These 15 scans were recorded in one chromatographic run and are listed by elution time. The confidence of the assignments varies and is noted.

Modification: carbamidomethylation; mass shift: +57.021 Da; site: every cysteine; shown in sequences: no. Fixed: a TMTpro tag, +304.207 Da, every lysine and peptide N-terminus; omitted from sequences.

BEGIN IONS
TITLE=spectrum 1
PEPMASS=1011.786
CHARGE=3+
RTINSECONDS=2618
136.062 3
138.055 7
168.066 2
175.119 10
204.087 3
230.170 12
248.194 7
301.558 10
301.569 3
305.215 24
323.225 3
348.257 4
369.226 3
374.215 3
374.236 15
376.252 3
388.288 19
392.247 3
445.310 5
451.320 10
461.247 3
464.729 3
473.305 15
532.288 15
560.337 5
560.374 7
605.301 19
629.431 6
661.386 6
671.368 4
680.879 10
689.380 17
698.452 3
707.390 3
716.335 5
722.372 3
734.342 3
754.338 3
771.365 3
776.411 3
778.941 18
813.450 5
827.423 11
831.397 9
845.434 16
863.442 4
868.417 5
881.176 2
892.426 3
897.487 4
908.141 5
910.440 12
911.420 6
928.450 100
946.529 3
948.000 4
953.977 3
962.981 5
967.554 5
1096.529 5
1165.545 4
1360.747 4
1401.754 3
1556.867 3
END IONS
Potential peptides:
1) SVSES(+79.97)S(+79.97)PGDS(+79.97)PVKPPEGSSGAAR (confidence 55%)
2) SVS(+79.97)ESS(+79.97)PGDS(+79.97)PVKPPEGSSGAAR (confidence 30%)
3) S(+79.97)VSESS(+79.97)PGDS(+79.97)PVKPPEGSSGAAR (confidence 10%)
Positional isomers that this scan does not fully resolve.
Peak identities under the best match: y1 (175.119) | intact tag (305.215) | y4 (374.215) | b1 (392.247) | y5 (461.247) | y10(2+) (464.729) | b2-18 (473.305) | b3-18 (560.337) | y7 (605.301) | int(PVK) (629.431) | y11(2+) (680.879) | b4-18 (689.380) | b4 (707.390) | y8-18 (716.335) | y8 (734.342) | b5-98 (776.411) | y13(2+) (778.941) | y14-98(2+) (813.450) | y9 (831.397) | y10-18 (910.440) | y10-17 (911.420) | y10 (928.450) | y17-98(2+) (948.000) | y11 (1360.747) | y13 (1556.867)

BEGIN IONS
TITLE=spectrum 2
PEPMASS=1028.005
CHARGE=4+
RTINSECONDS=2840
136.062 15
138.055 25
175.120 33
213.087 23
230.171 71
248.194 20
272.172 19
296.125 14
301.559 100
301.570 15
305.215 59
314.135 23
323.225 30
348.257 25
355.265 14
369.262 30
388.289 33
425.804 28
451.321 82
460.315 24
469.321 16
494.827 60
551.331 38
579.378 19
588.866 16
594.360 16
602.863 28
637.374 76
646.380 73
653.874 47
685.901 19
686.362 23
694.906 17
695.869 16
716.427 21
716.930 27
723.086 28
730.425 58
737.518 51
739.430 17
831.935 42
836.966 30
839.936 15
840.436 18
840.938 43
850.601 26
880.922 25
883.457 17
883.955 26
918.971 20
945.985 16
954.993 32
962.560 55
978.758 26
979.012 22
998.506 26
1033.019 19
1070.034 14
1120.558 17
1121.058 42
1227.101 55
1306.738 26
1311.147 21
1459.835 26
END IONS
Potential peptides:
1) KLSSS(+79.97)ES(+79.97)PAPDTGSSAASGEADTSRPGTQQK as its M+2 isotope (confidence 25%)
2) KLSS(+79.97)SES(+79.97)PAPDTGSSAASGEADTSRPGTQQK as its M+2 isotope (confidence 20%)
3) KLS(+79.97)SSES(+79.97)PAPDTGSSAASGEADTSRPGTQQK as its M+2 isotope (confidence 15%)
4) KLSSSES(+79.97)PAPDT(+79.97)GSSAASGEADTSRPGTQQK as its M+2 isotope (confidence 10%)
Positional isomers that this scan does not fully resolve.
Peak identities under the best match: int(PDT-18) (296.125) | intact tag (305.215) | int(PDT) (314.135) | b1(2+) (369.262) | b2(2+) (425.804) | y1 (451.321) | b3-18(2+) (460.315) | b3(2+) (469.321) | y2 (579.378) | y9(2+) (653.874) | b1 (737.518) | y13(2+) (839.936) | y13(2+) M+1 (840.436) | y13(2+) M+2 (840.938) | b2 (850.601) | y14(2+) (883.457) | y14(2+) M+1 (883.955) | y15(2+) (918.971) | y16-17(2+) (945.985) | y6 (962.560) | y18-17(2+) (1033.019) | y19(2+) (1070.034) | y20(2+) (1120.558) | y20(2+) M+1 (1121.058) | y9 (1306.738)

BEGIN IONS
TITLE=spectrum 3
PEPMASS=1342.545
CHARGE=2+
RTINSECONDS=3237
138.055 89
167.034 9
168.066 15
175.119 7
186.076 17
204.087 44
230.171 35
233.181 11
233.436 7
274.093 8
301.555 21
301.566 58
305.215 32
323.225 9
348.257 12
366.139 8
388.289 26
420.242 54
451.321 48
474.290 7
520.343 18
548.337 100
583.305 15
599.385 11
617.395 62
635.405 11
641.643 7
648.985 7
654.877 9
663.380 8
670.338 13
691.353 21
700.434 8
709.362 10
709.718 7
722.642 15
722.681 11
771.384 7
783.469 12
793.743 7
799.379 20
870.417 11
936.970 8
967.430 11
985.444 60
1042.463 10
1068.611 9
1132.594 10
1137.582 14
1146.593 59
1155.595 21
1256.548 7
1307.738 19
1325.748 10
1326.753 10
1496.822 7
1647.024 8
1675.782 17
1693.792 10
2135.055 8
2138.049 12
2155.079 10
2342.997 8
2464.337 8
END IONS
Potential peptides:
1) DYSEADGLS(+79.97)ERT(+79.97)T(+79.97)PS(+79.97)K (confidence 95%)
Modified residues: phosphorylation on S9, phosphorylation on T12, phosphorylation on T13 and phosphorylation on S15
Elemental formula: C88[13C]14H168N22[15N]4O49P4
Peak identities: intact tag (305.215) | b1 (420.242) | y1 (451.321) | y2-98 (520.343) | b2 (583.305) | y3-98 (617.395) | b3 (670.338) | a4 (771.384) | b4 (799.379) | b5 (870.417) | b6-18 (967.430) | b6 (985.444) | b7 (1042.463)

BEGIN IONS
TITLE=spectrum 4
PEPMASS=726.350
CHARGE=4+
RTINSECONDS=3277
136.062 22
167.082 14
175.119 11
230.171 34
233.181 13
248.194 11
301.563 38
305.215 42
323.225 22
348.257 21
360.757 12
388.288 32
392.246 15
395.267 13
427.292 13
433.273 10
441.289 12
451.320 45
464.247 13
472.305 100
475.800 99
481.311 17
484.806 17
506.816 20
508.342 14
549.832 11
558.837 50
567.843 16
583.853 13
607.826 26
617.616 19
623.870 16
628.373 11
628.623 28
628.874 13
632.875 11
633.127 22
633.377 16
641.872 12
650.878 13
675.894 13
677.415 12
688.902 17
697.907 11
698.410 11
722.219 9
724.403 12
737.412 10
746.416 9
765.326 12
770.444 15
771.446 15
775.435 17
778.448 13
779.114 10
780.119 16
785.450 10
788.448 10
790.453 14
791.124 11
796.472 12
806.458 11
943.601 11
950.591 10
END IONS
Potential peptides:
1) SGKS(+79.97)PS(+79.97)PSPTS(+79.97)PGS(+79.97)LRK (confidence 25%)
2) SGKS(+79.97)PSPS(+79.97)PTS(+79.97)PGS(+79.97)LRK (confidence 15%)
3) SGKS(+79.97)PS(+79.97)PS(+79.97)PTSPGS(+79.97)LRK (confidence 15%)
4) SGKSPS(+79.97)PS(+79.97)PTS(+79.97)PGS(+79.97)LRK (confidence 5%)
Positional isomers that this scan does not fully resolve.
Peak identities under the best match: intact tag (305.215) | y3(2+) (360.757) | b1 (392.246) | y4-98(2+) (395.267) | b3(2+) (441.289) | y1 (451.320) | y5-17(2+) (464.247) | y6-98(2+) (472.305) | b4-98(2+) (475.800) | b6-98(2+) (607.826) | y6-98 (943.601) | b4-98 (950.591)

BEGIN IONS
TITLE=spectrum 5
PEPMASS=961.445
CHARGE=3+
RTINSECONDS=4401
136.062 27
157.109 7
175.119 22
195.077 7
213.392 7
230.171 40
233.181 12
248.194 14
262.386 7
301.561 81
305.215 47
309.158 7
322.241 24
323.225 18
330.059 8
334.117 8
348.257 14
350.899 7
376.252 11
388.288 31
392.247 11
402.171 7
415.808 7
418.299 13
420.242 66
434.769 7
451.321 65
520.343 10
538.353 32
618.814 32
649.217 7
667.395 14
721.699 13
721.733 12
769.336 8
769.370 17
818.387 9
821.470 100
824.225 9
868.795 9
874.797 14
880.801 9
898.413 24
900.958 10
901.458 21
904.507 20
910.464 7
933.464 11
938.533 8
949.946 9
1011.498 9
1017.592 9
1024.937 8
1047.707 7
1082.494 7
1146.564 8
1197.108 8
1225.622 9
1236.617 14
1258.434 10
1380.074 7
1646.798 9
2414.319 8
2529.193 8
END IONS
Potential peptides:
1) DYGEELRS(+79.97)PM(+15.99)TSLT(+79.97)PGESK as its M+1 isotope (confidence 95%)
Modified residues: phosphorylation on S8, oxidation on M10 and phosphorylation on T14
Elemental formula: C104[13C]14H193N25[15N]4O47P2S
Peak identities: intact tag (305.215) | a1 (392.247) | b1 (420.242) | y1 (451.321) | y2-18 (520.343) | y2 (538.353) | b8-98(2+) (618.814) | y3 (667.395) | b4 (769.370) | y5 (821.470) | b5 (898.413) | y6-98 (904.507) | b6 (1011.498) | y7-98 (1017.592) | b8-98 (1236.617)

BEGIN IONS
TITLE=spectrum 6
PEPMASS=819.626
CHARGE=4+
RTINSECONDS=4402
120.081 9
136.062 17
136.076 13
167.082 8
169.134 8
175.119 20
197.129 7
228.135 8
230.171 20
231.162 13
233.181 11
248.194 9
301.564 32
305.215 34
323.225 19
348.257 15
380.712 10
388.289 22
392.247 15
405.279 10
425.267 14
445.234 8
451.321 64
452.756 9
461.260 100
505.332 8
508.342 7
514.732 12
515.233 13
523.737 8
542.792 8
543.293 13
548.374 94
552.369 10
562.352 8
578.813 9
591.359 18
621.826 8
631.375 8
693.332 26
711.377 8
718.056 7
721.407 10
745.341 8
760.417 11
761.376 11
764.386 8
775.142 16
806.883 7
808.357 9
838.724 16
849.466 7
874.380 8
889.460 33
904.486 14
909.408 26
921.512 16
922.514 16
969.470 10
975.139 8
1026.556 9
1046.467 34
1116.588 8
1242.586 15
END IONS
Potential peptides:
1) RFPTDYASTS(+79.97)EDEFGSNRNS(+79.97)PK as its M+2 isotope (confidence 35%)
2) RFPTDYAST(+79.97)SEDEFGSNRNS(+79.97)PK as its M+2 isotope (confidence 20%)
3) RFPTDYASTS(+79.97)EDEFGS(+79.97)NRNSPK as its M+2 isotope (confidence 10%)
4) RFPTDYASTSEDEFGS(+79.97)NRNS(+79.97)PK as its M+2 isotope (confidence 10%)
Positional isomers that this scan does not fully resolve.
Peak identities under the best match: imm(F) (120.081) | imm(Y) (136.076) | b1(2+) (231.162) | intact tag (305.215) | y1 (451.321) | b5(2+) (461.260) | b6(2+) (542.792) | b6(2+) M+1 (543.293) | y2 (548.374) | b2-17 (591.359) | b8(2+) (621.826) | y10-98(2+) (711.377) | b5-17 (904.486) | b5 (921.512) | b5 M+1 (922.514) | y16-98(2+) (1046.467)

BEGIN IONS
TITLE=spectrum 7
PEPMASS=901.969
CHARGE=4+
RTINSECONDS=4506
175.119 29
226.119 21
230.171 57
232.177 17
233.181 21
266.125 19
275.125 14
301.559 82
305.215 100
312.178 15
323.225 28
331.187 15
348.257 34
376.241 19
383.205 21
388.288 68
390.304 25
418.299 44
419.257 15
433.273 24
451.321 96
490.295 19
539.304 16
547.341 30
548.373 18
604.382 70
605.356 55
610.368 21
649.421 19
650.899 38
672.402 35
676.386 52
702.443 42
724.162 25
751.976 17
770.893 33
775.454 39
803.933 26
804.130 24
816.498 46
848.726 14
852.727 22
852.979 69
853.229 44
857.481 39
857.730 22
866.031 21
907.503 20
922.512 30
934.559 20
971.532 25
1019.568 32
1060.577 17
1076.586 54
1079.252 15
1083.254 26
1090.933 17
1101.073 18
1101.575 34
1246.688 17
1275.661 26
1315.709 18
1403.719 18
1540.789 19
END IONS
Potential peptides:
1) LEEVKPVVEVHHQS(+79.97)EQES(+79.97)SGRK as its M+1 isotope (confidence 75%)
2) LEEVKPVVEVHHQS(+79.97)EQESS(+79.97)GRK as its M+1 isotope (confidence 15%)
3) LEEVKPVVEVHHQSEQES(+79.97)S(+79.97)GRK as its M+1 isotope (confidence 5%)
Positional isomers that this scan does not fully resolve.
Peak identities under the best match: intact tag (305.215) | y4(2+) (376.241) | a1 (390.304) | b1 (418.299) | y1 (451.321) | y7-98(2+) (539.304) | b2 (547.341) | b5(2+) (604.382) | b3 (676.386) | b7(2+) (702.443) | b8(2+) (751.976) | b4 (775.454) | b9(2+) (816.498) | b10(2+) (866.031) | b11(2+) (934.559)

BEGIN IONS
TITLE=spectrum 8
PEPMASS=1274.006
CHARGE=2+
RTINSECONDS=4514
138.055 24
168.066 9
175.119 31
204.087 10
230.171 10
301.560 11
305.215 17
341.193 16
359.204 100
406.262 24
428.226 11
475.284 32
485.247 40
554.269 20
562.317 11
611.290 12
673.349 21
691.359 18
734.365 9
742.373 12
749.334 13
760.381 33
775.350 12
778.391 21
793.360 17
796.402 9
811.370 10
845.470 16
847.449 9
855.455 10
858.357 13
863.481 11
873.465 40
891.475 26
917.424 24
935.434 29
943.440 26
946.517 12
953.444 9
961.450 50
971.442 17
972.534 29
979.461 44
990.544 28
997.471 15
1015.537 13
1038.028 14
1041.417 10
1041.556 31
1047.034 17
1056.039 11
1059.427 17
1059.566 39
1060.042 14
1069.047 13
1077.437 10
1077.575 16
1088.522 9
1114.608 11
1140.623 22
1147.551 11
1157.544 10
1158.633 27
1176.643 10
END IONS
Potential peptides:
1) TS(+79.97)SESIVSVPAS(+79.97)S(+79.97)TSGS(+79.97)PSR (confidence 55%)
2) TSS(+79.97)ESIVSVPAS(+79.97)S(+79.97)TSGS(+79.97)PSR (confidence 35%)
Positional isomers that this scan does not fully resolve.
Peak identities under the best match: y1 (175.119) | intact tag (305.215) | y3-18 (341.193) | y3 (359.204) | b1 (406.262) | y4-98 (428.226) | b2-98 (475.284) | y5-98 (485.247) | b3-98 (562.317) | b4-98 (691.359) | b5-98 (778.391) | b5-18 (858.357) | b6-98 (891.475) | b6-18 (971.442) | b7-98 (990.544) | b8-98 (1077.575) | b7 (1088.522) | b8-18 (1157.544) | b9-98 (1176.643)

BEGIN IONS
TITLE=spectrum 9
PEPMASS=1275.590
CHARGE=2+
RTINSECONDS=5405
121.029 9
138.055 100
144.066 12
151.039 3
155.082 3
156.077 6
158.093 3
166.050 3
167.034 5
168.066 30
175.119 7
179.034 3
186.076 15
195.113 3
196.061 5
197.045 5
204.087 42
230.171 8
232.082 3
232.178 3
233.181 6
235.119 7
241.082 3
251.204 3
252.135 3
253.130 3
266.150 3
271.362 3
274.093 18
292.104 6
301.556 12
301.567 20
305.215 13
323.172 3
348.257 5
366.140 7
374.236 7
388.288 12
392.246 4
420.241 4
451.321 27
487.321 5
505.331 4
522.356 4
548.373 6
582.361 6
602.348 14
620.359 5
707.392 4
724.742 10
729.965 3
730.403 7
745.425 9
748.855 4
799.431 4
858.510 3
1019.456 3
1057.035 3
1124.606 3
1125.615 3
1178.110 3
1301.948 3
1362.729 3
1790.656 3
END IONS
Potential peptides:
1) SLDGAS(+79.97)VS(+79.97)ENHEIYMK as its M+2 isotope (confidence 40%)
2) S(+79.97)LDGAS(+79.97)VSENHEIYMK as its M+2 isotope (confidence 35%)
3) S(+79.97)LDGASVS(+79.97)ENHEIYMK as its M+2 isotope (confidence 20%)
Positional isomers that this scan does not fully resolve.
Peak identities under the best match: intact tag (305.215) | b1 (392.246) | y1 (451.321) | b2-18 (487.321) | b2 (505.331) | y2 (582.361) | b3-18 (602.348) | b3 (620.359) | b5-18 (730.403) | y3 (745.425) | y4 (858.510) | y6 (1124.606) | y6 M+1 (1125.615)

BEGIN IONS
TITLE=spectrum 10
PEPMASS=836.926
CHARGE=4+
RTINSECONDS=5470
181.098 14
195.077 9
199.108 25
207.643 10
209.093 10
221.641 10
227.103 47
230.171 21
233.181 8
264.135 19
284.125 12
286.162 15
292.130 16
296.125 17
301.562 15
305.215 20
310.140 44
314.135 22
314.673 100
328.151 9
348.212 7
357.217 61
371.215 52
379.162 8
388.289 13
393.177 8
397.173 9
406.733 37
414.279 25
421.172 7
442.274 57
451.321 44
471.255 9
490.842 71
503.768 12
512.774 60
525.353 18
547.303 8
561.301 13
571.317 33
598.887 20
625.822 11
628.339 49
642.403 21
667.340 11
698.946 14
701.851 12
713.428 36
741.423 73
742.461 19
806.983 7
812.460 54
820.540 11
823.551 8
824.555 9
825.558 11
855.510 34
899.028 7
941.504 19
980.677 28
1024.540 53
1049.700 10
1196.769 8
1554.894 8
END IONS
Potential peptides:
1) HEGLAET(+79.97)PETSPESLSFS(+79.97)PKK as its M+1 isotope (confidence 99%)
Modified residues: phosphorylation on T7 and phosphorylation on S18
Elemental formula: C123[13C]21H232N28[15N]6O51P2
Peak identities: int(PE-28) (199.108) | int(PE-18) (209.093) | b1(2+) (221.641) | int(PE) (227.103) | b2(2+) (286.162) | int(SPE-18) (296.125) | intact tag (305.215) | int(PET-18) (310.140) | int(SPE) (314.135) | b3(2+) (314.673) | int(PET) (328.151) | b4(2+) (371.215) | b5(2+) (406.733) | a1 (414.279) | b1 (442.274) | y1 (451.321) | b6(2+) (471.255) | y3(2+) (490.842) | b7-98(2+) (512.774) | y4-98(2+) (525.353) | b8-98(2+) (561.301) | b2 (571.317) | y5-98(2+) (598.887) | b9-98(2+) (625.822) | b3 (628.339) | y6-98(2+) (642.403) | y7-98(2+) (698.946) | a4 (713.428) | b4 (741.423) | y8-98(2+) (742.461) | y9-98(2+) (806.983) | b5 (812.460) | y10-98(2+) (855.510) | y11-98(2+) (899.028) | b6 (941.504) | y3 (980.677) | b7-98 (1024.540) | y4-98 (1049.700) | y5-98 (1196.769)

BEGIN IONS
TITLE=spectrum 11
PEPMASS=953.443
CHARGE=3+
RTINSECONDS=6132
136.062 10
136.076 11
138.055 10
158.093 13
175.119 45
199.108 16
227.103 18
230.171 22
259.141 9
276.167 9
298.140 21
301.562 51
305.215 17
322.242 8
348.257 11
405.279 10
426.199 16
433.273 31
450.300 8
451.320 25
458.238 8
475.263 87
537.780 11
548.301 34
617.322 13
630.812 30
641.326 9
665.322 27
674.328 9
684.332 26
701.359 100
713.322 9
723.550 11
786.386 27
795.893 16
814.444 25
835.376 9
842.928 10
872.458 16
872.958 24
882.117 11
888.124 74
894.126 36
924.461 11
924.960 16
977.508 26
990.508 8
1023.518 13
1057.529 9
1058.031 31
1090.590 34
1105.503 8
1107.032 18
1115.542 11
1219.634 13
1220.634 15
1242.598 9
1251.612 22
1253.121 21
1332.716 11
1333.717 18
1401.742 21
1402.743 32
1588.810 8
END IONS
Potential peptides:
1) QN(+0.98)S(+79.97)ATERADS(+79.97)IEIYIPEAQTR as its M+1 isotope (confidence 90%)
Modified residues: deamidation on N2, phosphorylation on S3 and phosphorylation on S10
Elemental formula: C108[13C]7H188N30[15N]2O48P2
Peak identities: imm(Y) (136.076) | y1-17 (158.093) | y1 (175.119) | int(PE-28) (199.108) | int(PE) (227.103) | y2-17 (259.141) | y2 (276.167) | int(PEA) (298.140) | intact tag (305.215) | a1 (405.279) | int(PEAQ) (426.199) | b1 (433.273) | y4-17 (458.238) | y4 (475.263) | b7-98(2+) (537.780) | b2 (548.301) | b3-98 (617.322) | b9-98(2+) (630.812) | y6-17 (684.332) | y6 (701.359) | y7 (814.444) | b12-98(2+) (835.376) | y15-98(2+) (872.458) | y15-98(2+) M+1 (872.958) | y8 (977.508) | y9 (1090.590) | y10 (1219.634) | y10 M+1 (1220.634) | b19-98(2+) (1242.598) | y11 (1332.716) | y11 M+1 (1333.717) | y12-98 (1401.742) | y12-98 M+1 (1402.743)

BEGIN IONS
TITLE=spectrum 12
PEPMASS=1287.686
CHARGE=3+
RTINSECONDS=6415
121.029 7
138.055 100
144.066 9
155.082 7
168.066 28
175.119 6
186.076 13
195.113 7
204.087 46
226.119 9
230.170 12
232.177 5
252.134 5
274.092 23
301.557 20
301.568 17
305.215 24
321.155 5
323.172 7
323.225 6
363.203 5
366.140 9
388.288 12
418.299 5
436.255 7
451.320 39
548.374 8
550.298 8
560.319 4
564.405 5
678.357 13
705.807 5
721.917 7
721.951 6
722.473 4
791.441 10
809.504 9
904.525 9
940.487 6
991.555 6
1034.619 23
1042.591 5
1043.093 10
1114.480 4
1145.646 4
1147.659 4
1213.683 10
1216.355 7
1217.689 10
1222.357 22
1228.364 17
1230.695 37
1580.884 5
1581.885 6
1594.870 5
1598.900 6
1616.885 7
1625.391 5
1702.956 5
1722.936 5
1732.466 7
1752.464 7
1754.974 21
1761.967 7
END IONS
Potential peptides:
1) MNQLLSRT(+79.97)PALS(+79.97)PQRPLTTQQPQSGTLK as its M+1 isotope (confidence 85%)
2) MNQLLSRT(+79.97)PALSPQRPLT(+79.97)TQQPQSGTLK as its M+1 isotope (confidence 5%)
Positional isomers that this scan does not fully resolve.
Modified residues: phosphorylation on T8 and phosphorylation on S12
Elemental formula: C148[13C]14H279N43[15N]4O54P2S
Peak identities under the best match: intact tag (305.215) | b1 (436.255) | y1 (451.320) | b2 (550.298) | y2 (564.405) | b3 (678.357) | y4 (722.473) | b4 (791.441) | y5 (809.504) | b5 (904.525) | b6 (991.555) | y7 (1034.619) | y16(2+) (1042.591) | y16(2+) M+1 (1043.093) | y8-17 (1145.646) | b7 (1147.659) | y20-98(2+) (1217.689) | b8-98 (1230.695) | y13 (1702.956)

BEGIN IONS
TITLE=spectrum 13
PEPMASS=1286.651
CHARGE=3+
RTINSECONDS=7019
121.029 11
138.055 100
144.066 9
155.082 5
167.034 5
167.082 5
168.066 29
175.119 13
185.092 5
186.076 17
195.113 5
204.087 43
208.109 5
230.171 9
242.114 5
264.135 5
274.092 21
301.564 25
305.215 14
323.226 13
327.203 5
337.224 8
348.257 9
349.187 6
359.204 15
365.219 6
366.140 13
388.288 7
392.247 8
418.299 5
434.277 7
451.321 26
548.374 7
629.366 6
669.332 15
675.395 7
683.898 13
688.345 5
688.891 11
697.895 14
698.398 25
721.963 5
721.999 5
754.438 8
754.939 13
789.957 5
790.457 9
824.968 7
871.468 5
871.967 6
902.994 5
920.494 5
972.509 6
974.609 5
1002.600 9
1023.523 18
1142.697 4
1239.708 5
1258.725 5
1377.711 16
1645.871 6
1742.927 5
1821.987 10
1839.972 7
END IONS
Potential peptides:
1) RLNNLSPASHLASSS(+79.97)PPPGLPSGLPSGLPSGS(+79.97)PSR as its M+2 isotope (confidence 50%)
2) RLNNLSPASHLASS(+79.97)SPPPGLPSGLPSGLPSGS(+79.97)PSR as its M+2 isotope (confidence 10%)
3) RLNNLSPASHLASSS(+79.97)PPPGLPSGLPSGLPS(+79.97)GSPSR as its M+2 isotope (confidence 10%)
4) RLNNLSPASHLAS(+79.97)SSPPPGLPSGLPSGLPSGS(+79.97)PSR as its M+2 isotope (confidence 10%)
Positional isomers that this scan does not fully resolve.
Peak identities under the best match: y1 (175.119) | int(PSG) (242.114) | intact tag (305.215) | int(PPPG) (349.187) | y3 (359.204) | int(PPGL) (365.219) | b9(2+) (629.366) | y7-98 (669.332) | b10-18(2+) (688.891) | b10(2+) (697.895) | b10(2+) M+1 (698.398) | b11(2+) (754.438) | b11(2+) M+1 (754.939) | b12(2+) (789.957) | b12(2+) M+1 (790.457) | y19-98(2+) (871.468) | y19-98(2+) M+1 (871.967) | a6 (974.609) | b6 (1002.600) | y11-98 (1023.523) | b9-18 (1239.708) | y15-98 (1377.711) | b15-98 (1821.987)

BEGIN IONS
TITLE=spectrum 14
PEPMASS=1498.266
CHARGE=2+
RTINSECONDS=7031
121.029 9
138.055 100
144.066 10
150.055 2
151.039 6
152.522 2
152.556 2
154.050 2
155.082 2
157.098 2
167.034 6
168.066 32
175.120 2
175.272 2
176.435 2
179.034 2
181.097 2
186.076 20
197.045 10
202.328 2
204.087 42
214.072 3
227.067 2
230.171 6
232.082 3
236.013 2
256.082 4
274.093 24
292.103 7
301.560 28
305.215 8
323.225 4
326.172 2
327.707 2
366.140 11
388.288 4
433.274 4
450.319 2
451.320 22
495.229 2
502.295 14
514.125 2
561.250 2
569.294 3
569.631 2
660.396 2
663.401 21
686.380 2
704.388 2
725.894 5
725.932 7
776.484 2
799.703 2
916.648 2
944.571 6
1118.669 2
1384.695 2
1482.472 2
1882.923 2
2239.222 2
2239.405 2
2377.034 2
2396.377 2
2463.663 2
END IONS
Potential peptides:
1) QSPSPTLEEEPGVLS(+79.97)DPALPDK as its M+1 isotope (confidence 60%)
2) QS(+79.97)PSPTLEEEPGVLSDPALPDK as its M+1 isotope (confidence 15%)
3) QSPSPT(+79.97)LEEEPGVLSDPALPDK as its M+1 isotope (confidence 10%)
Positional isomers that this scan does not fully resolve.
Peak identities under the best match: intact tag (305.215) | b1 (433.274) | y1 (451.320) | b2-18 (502.295) | y3 (663.401) | b4-18 (686.380) | b4 (704.388) | y4 (776.484) | y6 (944.571) | b10-18 (1384.695)

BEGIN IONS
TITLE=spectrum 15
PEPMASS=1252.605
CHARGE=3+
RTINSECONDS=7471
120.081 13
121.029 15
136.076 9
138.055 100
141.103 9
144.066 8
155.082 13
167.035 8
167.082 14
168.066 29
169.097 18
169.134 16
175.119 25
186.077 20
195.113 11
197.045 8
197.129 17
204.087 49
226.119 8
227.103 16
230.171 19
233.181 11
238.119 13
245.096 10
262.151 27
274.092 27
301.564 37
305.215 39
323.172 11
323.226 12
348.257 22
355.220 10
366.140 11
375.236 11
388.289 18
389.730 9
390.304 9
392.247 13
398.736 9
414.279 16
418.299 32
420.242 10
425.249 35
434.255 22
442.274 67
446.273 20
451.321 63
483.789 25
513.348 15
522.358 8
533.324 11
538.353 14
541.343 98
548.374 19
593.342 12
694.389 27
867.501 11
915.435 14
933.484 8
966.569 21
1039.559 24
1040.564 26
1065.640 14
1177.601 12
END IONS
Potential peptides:
1) HVPASAVVSSAM(+15.99)NSAPVLGTS(+79.97)PSS(+79.97)PTFTFALSR as its M+2 isotope (confidence 10%)
2) HVPASAVVSS(+79.97)AM(+15.99)NSAPVLGTSPSS(+79.97)PTFTFALSR as its M+2 isotope (confidence 10%)
3) HVPASAVVSSAM(+15.99)NS(+79.97)APVLGTSPSS(+79.97)PTFTFALSR as its M+2 isotope (confidence 5%)
4) HVPASAVVS(+79.97)SAM(+15.99)NSAPVLGTSPSS(+79.97)PTFTFALSR as its M+2 isotope (confidence 5%)
Positional isomers that this scan does not fully resolve.
Peak identities under the best match: imm(F) (120.081) | y1 (175.119) | y2 (262.151) | intact tag (305.215) | b4(2+) (355.220) | y3 (375.236) | b5-18(2+) (389.730) | b5(2+) (398.736) | a1 (414.279) | b6-18(2+) (425.249) | b6(2+) (434.255) | b1 (442.274) | y4 (446.273) | b7(2+) (483.789) | a2 (513.348) | b8(2+) (533.324) | b2 (541.343) | y5 (593.342) | y6 (694.389) | b6 (867.501) | b7 (966.569) | y9 (1039.559) | y9 M+1 (1040.564) | b8 (1065.640)

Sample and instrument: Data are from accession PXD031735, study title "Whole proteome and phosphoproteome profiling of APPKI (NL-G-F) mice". The biological source of the sample is Mus musculus. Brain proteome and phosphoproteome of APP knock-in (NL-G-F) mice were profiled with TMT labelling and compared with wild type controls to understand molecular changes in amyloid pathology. Protease for the digest: trypsin. How were the spectra acquired? On Q Exactive HF, using HCD.